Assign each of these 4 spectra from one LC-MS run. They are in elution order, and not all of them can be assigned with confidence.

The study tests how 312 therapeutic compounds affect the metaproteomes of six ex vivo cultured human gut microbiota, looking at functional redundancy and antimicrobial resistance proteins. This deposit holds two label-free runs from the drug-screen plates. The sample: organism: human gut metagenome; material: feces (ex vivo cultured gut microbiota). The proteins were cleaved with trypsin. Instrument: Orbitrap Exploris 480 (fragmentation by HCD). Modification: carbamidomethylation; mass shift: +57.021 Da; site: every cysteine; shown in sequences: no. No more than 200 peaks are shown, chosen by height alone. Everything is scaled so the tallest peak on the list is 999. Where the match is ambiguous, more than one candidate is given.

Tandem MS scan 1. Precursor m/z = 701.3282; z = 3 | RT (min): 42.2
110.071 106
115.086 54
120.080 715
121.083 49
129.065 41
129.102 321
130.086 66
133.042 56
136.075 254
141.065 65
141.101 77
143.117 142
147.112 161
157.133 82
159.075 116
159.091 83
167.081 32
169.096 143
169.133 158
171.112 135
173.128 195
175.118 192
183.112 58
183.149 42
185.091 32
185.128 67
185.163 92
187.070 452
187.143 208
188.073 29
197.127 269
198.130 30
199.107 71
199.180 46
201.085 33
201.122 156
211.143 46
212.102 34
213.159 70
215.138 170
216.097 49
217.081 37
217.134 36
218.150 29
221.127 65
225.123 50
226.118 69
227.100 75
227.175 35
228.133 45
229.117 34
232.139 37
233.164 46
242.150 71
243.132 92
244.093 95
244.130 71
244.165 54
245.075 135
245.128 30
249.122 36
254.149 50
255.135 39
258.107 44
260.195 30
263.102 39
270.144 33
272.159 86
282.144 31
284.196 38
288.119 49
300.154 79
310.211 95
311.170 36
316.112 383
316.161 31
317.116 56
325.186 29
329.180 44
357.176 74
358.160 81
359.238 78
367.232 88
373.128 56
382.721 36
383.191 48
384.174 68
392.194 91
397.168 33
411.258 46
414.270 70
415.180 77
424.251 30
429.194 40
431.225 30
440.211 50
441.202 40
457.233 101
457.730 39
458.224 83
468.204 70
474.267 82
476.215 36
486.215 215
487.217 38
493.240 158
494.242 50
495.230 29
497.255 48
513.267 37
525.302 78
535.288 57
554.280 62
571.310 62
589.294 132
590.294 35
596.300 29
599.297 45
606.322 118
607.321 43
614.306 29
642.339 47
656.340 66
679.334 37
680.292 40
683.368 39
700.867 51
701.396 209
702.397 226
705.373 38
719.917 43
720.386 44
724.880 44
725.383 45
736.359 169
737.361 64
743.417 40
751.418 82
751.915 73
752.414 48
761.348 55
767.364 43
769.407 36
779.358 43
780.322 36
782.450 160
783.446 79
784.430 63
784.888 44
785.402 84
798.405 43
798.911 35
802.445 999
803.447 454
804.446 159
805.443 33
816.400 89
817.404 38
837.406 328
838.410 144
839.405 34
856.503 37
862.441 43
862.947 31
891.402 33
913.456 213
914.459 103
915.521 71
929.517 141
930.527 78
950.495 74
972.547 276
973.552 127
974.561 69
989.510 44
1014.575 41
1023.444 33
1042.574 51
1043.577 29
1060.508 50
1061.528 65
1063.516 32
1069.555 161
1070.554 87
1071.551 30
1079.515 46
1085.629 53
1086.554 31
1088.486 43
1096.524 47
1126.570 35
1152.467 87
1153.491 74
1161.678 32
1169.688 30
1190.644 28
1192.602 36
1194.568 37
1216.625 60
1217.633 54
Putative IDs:
1) KDPTATM(+15.99)FDEITFDDALR	0.98
Mods: oxidation on M7
Matched intensity: 17%
Labelled peaks: 120.080 = imm F; 121.083 = imm F 13C; 175.118 = y1+; 226.118 = b2-H2O+; 227.100 = b2-NH3+; 244.130 = b2+; 359.238 = y3+; 457.233 = y4-NH3+; 474.267 = y4+; 513.267 = b5+; 589.294 = y5+; 590.294 = y5+ 13C; 596.300 = b6-H2O+; 614.306 = b6+; 736.359 = y6+; 737.361 = y6+ 13C; 761.348 = b7+; 837.406 = y7+; 838.410 = y7+ 13C; 891.402 = b8-NH3+; 950.495 = y8+; 1023.444 = b9+; 1061.528 = y9-H2O+; 1079.515 = y9+; 1088.486 = b10-CH4SO+; 1152.467 = b10+; 1194.568 = y10+
Probably mixed in: ADELGIPVITNMK (2+, m/z 700.88): 147.112 = y1+; 187.070 = b2+; 316.112 = b3+; 392.194 = y3+; 429.194 = b4+; 486.215 = b5+; 493.240 = y4+; 599.297 = b6+; 606.322 = y5+; 802.445 = y7+; 972.547 = y9+; 1085.629 = y10+

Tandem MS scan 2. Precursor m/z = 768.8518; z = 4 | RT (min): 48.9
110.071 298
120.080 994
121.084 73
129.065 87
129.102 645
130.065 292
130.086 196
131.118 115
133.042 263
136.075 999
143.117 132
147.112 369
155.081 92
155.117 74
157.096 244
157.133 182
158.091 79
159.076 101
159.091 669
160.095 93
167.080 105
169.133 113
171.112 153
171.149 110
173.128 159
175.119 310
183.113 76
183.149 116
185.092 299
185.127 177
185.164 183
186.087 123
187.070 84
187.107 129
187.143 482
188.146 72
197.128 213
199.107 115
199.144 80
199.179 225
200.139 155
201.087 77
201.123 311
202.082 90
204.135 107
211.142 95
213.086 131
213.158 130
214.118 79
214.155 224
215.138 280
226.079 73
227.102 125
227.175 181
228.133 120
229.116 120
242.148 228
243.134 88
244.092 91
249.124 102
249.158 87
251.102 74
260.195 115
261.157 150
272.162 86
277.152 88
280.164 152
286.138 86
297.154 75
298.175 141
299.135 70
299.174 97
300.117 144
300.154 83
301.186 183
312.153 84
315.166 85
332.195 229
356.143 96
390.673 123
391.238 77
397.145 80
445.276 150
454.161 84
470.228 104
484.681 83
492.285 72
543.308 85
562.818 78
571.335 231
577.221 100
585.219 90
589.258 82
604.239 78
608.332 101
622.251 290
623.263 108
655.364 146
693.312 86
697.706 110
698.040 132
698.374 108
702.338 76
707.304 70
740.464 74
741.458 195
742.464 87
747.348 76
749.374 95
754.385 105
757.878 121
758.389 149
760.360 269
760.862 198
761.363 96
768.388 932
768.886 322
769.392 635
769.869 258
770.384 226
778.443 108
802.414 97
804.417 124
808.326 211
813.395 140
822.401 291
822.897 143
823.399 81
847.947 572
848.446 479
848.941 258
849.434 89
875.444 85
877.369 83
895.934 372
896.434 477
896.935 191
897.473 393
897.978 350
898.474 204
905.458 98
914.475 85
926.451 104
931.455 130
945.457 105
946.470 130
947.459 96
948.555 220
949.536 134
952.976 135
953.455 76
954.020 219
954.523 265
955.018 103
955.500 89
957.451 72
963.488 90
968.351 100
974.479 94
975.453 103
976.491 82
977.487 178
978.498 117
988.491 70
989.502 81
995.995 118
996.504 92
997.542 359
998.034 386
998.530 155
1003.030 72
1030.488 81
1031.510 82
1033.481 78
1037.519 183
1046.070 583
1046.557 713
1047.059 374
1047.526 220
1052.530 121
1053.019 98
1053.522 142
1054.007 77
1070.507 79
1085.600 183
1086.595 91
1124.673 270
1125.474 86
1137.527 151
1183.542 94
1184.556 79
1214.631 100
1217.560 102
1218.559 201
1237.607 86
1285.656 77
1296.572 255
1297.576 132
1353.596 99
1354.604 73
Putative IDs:
1) DSGHGPAWCNSLFEDNAEHGLGLYLGQK	0.50
2) DSGHGPAWCNSLFEDNAEHGLGLYIGQK	0.50
These differ only by I and L, which have the same mass.
Labelled peaks for the first candidate: 110.071 = imm H; 120.080 = imm F; 121.084 = imm F 13C; 129.102 = y1-H2O+; 130.086 = y1-NH3+; 133.042 = imm C(cam); 136.075 = imm Y; 147.112 = y1+; 159.091 = imm W; 160.095 = imm W 13C; 228.133 = int. GLG; 315.166 = y3-NH3+; 332.195 = y3+; 397.145 = b4+; 445.276 = y4+; 454.161 = b5+; 484.681 = b9++; 543.308 = y10++; 585.219 = b11++; 604.239 = b7-H2O+; 608.332 = y5+; 622.251 = b7+; 702.338 = y19+++; 749.374 = y14-NH3++; 757.878 = y14++; 778.443 = y7+; 808.326 = b8+; 813.395 = y15-H2O++; 822.401 = y15++; 822.897 = y15++ 13C; 823.399 = y15++ 13C2; 895.934 = y16++; 896.434 = y16++ 13C; 896.935 = y16++ 13C2; 948.555 = y9+; 957.451 = y26+++; 968.351 = b9+; 995.995 = y18++; 996.504 = y18++ 13C; 1085.600 = y10+; 1086.595 = y10+ 13C; 1214.631 = y11+; 1217.560 = y21-NH3++

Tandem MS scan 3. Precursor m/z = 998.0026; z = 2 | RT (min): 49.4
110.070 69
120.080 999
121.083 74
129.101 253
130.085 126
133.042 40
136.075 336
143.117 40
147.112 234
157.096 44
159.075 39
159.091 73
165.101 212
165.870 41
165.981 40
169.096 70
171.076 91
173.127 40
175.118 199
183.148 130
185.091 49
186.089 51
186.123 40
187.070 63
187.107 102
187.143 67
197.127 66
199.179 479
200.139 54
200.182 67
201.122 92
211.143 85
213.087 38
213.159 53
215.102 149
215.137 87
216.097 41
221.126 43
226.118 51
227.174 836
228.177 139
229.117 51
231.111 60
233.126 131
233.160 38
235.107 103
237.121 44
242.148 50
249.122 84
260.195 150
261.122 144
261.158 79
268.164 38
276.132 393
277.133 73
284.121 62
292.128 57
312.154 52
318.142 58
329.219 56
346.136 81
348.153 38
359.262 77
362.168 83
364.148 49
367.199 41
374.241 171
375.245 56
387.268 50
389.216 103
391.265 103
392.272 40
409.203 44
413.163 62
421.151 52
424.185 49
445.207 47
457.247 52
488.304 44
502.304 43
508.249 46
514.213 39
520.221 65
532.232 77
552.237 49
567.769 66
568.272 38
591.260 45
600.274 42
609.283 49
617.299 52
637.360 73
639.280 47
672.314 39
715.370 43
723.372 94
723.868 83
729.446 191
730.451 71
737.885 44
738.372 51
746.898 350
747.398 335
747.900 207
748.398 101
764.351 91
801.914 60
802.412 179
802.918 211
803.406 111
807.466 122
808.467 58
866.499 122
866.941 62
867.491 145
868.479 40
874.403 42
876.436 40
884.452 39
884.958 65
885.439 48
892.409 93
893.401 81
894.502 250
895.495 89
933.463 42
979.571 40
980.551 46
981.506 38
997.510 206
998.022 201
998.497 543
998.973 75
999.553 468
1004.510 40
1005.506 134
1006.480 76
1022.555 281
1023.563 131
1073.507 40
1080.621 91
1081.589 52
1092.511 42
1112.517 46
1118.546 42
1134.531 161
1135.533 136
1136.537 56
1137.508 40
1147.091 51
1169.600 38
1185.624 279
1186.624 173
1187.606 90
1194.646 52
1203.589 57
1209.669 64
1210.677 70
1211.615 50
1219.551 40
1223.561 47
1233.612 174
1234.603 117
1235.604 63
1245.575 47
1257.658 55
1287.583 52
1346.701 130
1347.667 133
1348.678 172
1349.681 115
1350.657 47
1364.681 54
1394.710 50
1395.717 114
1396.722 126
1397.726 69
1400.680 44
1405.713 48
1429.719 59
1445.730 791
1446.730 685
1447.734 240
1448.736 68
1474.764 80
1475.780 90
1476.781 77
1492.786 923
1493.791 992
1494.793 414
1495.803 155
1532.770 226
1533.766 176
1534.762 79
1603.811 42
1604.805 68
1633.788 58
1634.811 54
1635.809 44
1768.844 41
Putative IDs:
1) VDFTSPYYQSGLSYLVR	0.90
Mods: none
Matched intensity: 27%
Labelled peaks: 120.080 = imm F; 121.083 = imm F 13C; 136.075 = imm Y; 175.118 = y1+; 187.107 = a2+; 215.102 = b2+; 346.136 = int. DFT-H2O; 348.153 = int. SPY; 362.168 = b3+; 364.148 = int. DFT; 387.268 = y3+; 424.185 = int. PYY; 445.207 = b4-H2O+; 532.232 = b5-H2O+; 552.237 = int. PYYQ; 637.360 = y5+; 723.372 = y12++; 723.868 = y12++ 13C; 807.466 = y7+; 808.467 = y7+ 13C; 894.502 = y8+; 1022.555 = y9+; 1023.563 = y9+ 13C; 1185.624 = y10+; 1186.624 = y10+ 13C; 1348.678 = y11+; 1349.681 = y11+ 13C; 1445.730 = y12+; 1446.730 = y12+ 13C; 1447.734 = y12+ 13C2; 1448.736 = y12+ 13C3; 1532.770 = y13+; 1533.766 = y13+ 13C; 1534.762 = y13+ 13C2
Probably mixed in: ILFQPGEETLHGALEVLK (2+, m/z 997.55): 147.112 = y1+; 227.174 = b2+; 260.195 = y2+; 359.262 = y3+; 374.241 = b3+; 488.304 = y4+; 729.446 = y7+; 866.499 = y8+; 1209.669 = y11+; 1492.786 = y14+

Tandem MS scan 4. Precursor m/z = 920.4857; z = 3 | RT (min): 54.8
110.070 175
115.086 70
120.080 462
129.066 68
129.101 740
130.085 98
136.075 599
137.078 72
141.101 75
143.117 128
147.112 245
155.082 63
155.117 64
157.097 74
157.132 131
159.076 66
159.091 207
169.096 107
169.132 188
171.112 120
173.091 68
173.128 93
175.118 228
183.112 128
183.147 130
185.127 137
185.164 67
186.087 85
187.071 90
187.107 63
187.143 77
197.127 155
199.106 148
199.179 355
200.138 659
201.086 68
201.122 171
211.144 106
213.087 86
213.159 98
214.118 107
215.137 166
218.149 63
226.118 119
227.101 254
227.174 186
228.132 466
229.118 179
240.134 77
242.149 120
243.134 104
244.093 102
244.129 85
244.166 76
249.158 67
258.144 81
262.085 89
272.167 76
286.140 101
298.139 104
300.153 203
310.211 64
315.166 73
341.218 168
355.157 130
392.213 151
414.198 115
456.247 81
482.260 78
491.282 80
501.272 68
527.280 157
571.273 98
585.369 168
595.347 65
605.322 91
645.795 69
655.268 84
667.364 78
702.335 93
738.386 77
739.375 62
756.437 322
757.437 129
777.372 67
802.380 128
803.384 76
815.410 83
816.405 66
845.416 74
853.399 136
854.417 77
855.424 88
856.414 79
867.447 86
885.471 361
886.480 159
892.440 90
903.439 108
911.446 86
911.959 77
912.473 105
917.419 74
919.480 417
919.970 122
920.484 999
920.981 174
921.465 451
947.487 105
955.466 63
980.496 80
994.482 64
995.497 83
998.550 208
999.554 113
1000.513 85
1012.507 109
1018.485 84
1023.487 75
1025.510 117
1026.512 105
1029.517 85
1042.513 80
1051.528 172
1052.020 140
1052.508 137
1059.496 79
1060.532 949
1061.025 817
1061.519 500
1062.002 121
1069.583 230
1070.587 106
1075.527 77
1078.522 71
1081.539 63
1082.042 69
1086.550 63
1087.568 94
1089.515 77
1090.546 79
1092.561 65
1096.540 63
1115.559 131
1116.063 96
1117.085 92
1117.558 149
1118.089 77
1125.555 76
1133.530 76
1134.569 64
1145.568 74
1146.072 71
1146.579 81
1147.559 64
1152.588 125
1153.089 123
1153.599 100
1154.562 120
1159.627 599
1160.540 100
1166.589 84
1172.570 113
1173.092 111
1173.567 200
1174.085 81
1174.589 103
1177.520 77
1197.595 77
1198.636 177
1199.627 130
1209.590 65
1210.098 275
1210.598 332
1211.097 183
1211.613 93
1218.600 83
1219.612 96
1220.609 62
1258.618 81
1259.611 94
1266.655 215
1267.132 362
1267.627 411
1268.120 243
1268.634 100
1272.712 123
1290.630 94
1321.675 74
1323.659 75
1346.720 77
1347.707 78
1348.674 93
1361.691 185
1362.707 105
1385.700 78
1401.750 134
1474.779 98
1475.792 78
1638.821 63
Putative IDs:
1) NLIDALPEALATTDRICSSINVGSTK	0.90
Mods: only the fixed ones
Matched intensity: 30%
Labelled peaks: 129.101 = y1-H2O+; 130.085 = y1-NH3+; 147.112 = y1+; 159.091 = y3-H2O++; 200.138 = a2+; 226.118 = int. VGS-H2O; 228.132 = b2+; 244.129 = int. VGS; 298.139 = int. PEA; 300.153 = int. IDA; 315.166 = int. SIN; 341.218 = b3+; 392.213 = y4+; 456.247 = b4+; 482.260 = int. PEALA; 491.282 = y5+; 527.280 = b5+; 605.322 = y6+; 855.424 = y16++; 903.439 = y17-NH3++; 911.959 = y17++; 947.487 = y18++; 1012.507 = b19-H2O++; 1051.528 = y20-H2O++; 1052.020 = y20-H2O++ 13C; 1052.508 = y10+; 1060.532 = y20++; 1061.025 = y20++ 13C; 1061.519 = y20++ 13C2; 1117.085 = y21++; 1147.559 = y11-H2O+; 1152.588 = y22++; 1153.089 = y22++ 13C; 1153.599 = y22++ 13C2; 1210.098 = y23++; 1210.598 = y23++ 13C; 1211.097 = y23++ 13C2; 1266.655 = y24++; 1321.675 = y12+; 1638.821 = y15+